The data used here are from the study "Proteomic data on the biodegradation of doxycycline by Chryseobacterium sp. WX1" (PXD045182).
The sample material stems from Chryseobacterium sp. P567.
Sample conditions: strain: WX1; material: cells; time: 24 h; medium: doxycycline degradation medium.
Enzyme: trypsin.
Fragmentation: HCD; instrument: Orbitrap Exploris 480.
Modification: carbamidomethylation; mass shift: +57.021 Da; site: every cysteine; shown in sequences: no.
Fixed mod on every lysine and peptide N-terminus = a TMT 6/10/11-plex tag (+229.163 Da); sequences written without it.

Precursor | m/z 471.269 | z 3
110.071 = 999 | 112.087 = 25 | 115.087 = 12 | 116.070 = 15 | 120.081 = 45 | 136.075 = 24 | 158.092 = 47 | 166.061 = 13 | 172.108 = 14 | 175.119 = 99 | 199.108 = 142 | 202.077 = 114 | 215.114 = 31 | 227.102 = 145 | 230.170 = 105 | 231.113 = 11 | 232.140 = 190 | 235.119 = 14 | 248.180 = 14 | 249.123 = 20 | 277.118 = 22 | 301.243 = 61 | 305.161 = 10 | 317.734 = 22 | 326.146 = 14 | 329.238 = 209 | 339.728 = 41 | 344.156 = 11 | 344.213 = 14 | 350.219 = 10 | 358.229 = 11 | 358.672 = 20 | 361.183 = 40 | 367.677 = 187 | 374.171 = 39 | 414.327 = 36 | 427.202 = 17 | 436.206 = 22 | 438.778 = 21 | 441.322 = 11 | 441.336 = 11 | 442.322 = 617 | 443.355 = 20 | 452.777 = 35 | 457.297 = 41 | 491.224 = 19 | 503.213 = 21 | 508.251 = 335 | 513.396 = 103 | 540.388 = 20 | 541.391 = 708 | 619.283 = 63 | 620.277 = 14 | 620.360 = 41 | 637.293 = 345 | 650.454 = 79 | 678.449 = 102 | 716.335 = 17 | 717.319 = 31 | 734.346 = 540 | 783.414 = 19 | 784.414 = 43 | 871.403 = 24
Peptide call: VLVHPEFEGR (99%)
Modified residues: only the fixed ones; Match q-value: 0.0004; Observed mass: 1410.785 Da; Specificity: one end was not made by the enzyme; Residues whose order the peaks leave open: none
Fragment annotation: 175.119 [y1], 232.140 [y2], 361.183 [y3], 508.251 [y4], 637.293 [y5], 734.346 [y6], 367.677 [y6^2], 871.403 [y7], 436.206 [y7^2], 329.238 [b1], 442.322 [b2], 541.391 [b3], 678.449 [b4], 339.728 [b4^2], 452.777 [b6^2], 158.092 [y1-17], 215.114 [y2-17], 344.156 [y3-17], 491.224 [y4-17], 619.283 [y5-18], 716.335 [y6-18], 717.319 [y6-17], 358.672 [y6-18^2], 427.202 [y7-18^2], 301.243 [a1], 414.327 [a2], 513.396 [a3], 650.454 [a4], 199.108 [int(PE-28)], 227.102 [int(PE)], 235.119 [int(HP)], 249.123 [int(EF-28)], 277.118 [int(EF)], 350.219 [int(LVH)], 374.171 [int(PEF)], 503.213 [int(PEFE)], 110.071 [H immonium], 112.087 [R-17 immonium], 120.081 [F immonium], 230.170 [whole tag]